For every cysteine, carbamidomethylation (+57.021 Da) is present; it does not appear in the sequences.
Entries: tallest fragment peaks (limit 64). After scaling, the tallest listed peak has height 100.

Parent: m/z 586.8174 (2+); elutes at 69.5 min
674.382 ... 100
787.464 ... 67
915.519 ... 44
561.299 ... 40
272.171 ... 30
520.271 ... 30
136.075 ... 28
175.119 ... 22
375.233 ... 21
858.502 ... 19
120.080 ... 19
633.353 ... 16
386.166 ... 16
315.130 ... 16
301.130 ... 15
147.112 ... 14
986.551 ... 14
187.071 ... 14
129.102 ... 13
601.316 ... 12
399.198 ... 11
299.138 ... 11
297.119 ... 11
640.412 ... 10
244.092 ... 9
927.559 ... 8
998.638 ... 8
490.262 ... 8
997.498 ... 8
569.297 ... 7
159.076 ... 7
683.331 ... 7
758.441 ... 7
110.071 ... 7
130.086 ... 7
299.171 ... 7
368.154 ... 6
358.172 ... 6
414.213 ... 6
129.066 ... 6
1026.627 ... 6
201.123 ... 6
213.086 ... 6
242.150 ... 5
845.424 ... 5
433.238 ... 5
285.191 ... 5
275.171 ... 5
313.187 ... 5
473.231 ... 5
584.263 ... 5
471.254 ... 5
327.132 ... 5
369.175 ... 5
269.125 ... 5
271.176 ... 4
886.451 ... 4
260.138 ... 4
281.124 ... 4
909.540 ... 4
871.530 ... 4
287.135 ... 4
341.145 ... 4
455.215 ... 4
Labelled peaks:
mz,ion
175.119,y1+
375.233,y3+
490.262,y4+
561.299,y5+
674.382,y6+
787.464,y7+
858.502,y8+
915.519,y9+
986.551,y10+
187.071,b2+
315.130,b4+
386.166,b5+
473.231,y4-NH3+
297.119,b4-H2O+
368.154,b5-H2O+
159.076,a2+
287.135,a4+
358.172,a5+
129.066,int(AG)
201.123,int(TV)
242.150,int(GAI)
244.092,int(DAG)
313.187,int(AGAI)
Assignment: ADAGAILADTVR (confidence 99%)
PTMs: none
Precursor mass error: +0.5 ppm
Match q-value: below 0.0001
Protein: Probable hydroxyacid-oxoacid transhydrogenase, mitochondrial (g.42356, A0A1B6G2G3)
Location: 355-366
Observed mass: 1171.620 Da
Order taken from the database: A1-D2, T10-V11

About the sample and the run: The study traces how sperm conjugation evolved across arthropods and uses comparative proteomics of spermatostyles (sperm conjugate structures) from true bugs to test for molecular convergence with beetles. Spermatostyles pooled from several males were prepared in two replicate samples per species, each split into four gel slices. Sample conditions: organism: Cuerna striata; material: spermatostyles (pooled from several males); extract: SDS-PAGE gel slice, in-gel tryptic digest; fraction: gel slice 2. Protein digestion was performed with trypsin. The mass spectrometer used for acquisition was Orbitrap Fusion Lumos.